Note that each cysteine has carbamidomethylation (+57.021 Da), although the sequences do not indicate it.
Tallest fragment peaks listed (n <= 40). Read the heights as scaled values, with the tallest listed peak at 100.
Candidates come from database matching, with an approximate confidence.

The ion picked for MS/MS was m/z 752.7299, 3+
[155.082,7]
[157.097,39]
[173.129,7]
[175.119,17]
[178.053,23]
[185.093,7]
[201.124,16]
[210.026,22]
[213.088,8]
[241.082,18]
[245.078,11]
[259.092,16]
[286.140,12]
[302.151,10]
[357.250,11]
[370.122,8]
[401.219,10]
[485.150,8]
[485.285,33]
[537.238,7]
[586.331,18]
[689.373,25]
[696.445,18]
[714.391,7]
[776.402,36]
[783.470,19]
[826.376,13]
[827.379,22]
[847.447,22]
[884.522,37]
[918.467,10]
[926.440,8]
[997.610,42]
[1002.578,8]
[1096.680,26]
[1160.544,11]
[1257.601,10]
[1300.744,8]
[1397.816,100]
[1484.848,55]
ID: GVEEEDISPGFVLTSPKNPIK, 99%
Chemical formula: C101H162N24O34 | Theoretical neutral mass: 2255.1685 Da | Order not shown by the fragments: G1-V2, E4-I7, P9-F11, P16-N18, P19-K21
Peak labels: 1397.82 (y13); 1484.85 (y14); 997.61 (y9); 157.10 (b2); 884.52 (y8); 1096.68 (y10); 783.47 (y7); 241.08 (internal EE-H2O); 696.45 (y6); 259.09 (internal EE); 201.12 (internal IS); 286.14 (b3); 357.25 (y3); 245.08 (internal ED); 401.22 (internal PGFV); 302.15 (internal PGF); 155.08 (internal PG); 173.13 (internal IS-CO); 185.09 (internal SP)

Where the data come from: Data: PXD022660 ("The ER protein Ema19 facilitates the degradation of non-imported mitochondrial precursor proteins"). The study's record names Chlamydomonas reinhardtii and Saccharomyces cerevisiae. Recorded for this sample: material: cell lysate; medium: full medium with 2% glucose; extract: GFP-Trap co-immunoprecipitation, on-bead tryptic digest. Proteolysis: trypsin. Measured on Q Exactive HF. Fragment peaks have been charge-reduced to 1+ wherever their charge could be determined.